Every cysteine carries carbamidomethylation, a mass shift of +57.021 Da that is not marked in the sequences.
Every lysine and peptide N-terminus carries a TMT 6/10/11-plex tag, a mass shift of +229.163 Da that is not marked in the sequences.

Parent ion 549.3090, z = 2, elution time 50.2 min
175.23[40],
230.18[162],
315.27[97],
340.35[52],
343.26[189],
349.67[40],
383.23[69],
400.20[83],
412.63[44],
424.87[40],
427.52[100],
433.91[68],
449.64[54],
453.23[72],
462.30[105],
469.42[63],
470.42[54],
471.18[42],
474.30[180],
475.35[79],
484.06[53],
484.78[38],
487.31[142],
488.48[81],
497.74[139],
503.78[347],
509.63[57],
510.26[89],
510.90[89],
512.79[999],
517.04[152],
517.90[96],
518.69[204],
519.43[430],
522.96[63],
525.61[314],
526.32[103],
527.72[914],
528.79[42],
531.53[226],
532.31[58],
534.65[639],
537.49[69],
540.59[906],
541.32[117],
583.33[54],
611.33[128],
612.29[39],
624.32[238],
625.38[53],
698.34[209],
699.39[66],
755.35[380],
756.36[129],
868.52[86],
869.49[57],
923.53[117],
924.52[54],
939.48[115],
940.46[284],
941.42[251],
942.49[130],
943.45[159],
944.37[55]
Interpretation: LMHSPAGR, probability 98%
Error: +1.8 ppm
Intensity explained: 31%
Bond coverage: 5 of 7
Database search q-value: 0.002
Precursor neutral mass: 1096.603 Da
Order taken from the database: P5-G7
Interpreted peaks:
175.23,y1
315.27,a1
343.26,b1
383.23,y4-NH3
400.20,y4
462.30,b7++
474.30,b2
487.31,y5
540.59,precursor-H2O++
583.33,a3
611.33,b3
612.29,b3 isotope
624.32,y6
625.38,y6 isotope
698.34,b4
699.39,b4 isotope
755.35,y7
756.36,y7 isotope
923.53,b7
924.52,b7 isotope

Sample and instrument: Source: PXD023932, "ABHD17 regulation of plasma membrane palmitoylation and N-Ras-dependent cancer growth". The biological source of the sample is Homo sapiens. Experimental condition: strain: OCI-AML3; material: cells. Proteolytic enzyme: trypsin. The fragments were produced by CID. MS2 resolution: low (0.5 m/z tolerance).